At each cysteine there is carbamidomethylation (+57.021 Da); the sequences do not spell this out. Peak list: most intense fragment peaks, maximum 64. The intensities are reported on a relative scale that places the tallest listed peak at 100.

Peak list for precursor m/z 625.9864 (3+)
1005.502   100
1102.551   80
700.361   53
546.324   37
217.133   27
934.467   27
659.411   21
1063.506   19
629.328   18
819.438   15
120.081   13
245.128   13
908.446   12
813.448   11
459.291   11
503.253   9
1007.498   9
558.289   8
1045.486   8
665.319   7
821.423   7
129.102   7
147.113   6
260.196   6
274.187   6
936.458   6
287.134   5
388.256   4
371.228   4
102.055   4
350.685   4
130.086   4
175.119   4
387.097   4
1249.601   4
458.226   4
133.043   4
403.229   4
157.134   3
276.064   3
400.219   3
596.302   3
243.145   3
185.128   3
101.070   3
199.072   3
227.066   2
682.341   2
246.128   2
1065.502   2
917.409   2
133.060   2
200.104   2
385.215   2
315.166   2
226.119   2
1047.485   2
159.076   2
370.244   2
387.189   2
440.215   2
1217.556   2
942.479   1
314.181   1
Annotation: 147.11 y1; 260.20 y2; 388.26 y3; 459.29 y4; 546.32 y5; 659.41 y6; 819.44 y7; 934.47 y8; 1063.51 y9; 243.15 b2; 558.29 b5; 629.33 b6; 315.17 b6++; 700.36 b7; 350.69 b7++; 813.45 b8; 942.48 b9; 1217.56 b11; 129.10 y1-H2O; 130.09 y1-NH3; 370.24 y3-H2O; 371.23 y3-NH3; 1045.49 y9-H2O; 226.12 b2-NH3; 157.13 internal AI-CO; 159.08 internal SA; 185.13 internal AI; 200.10 internal AQ; 276.06 internal DC; 287.13 internal SAQ; 387.19 internal TDVA; 400.22 internal LSAQ; 101.07 Q immonium; 102.06 E immonium; 133.04 C(cam) immonium
Call: NKTDVAAIEDCLSAQIK - 0.99
Modified residues: only the fixed ones; Theoretical neutral mass: 1874.9408 Da; Explained intensity: 48%; Cleavages seen: 13 of 16; Observed mass: 1874.937 Da
Another precursor seems to contribute: FPPSGVFDEVR (2+), giving 175.12 y1; 245.13 b2; 274.19 y2; 403.23 y3; 908.45 y8; 1005.50 y9; 1102.55 y10

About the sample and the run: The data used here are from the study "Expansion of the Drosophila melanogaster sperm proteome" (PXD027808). The biological source of the sample is Drosophila melanogaster. The digestion used trypsin. Instrument for these spectra: Q Exactive.